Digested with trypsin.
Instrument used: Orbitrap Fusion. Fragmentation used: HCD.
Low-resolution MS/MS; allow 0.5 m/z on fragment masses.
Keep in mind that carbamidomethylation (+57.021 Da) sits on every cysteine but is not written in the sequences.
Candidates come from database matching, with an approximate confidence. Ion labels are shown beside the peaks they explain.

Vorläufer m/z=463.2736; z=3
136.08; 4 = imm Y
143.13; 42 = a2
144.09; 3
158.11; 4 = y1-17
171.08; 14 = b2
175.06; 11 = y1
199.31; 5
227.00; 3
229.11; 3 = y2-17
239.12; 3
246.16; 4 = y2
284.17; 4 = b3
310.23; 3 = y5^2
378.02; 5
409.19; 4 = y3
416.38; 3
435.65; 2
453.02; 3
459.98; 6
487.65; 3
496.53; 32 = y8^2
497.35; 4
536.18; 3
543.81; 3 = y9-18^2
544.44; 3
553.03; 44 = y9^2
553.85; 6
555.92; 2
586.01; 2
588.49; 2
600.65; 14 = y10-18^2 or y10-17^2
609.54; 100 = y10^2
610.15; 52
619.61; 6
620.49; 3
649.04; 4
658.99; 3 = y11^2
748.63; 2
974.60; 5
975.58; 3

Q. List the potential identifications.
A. AVLLSREPLYAR [near certain]

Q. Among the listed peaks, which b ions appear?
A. b2 and b3.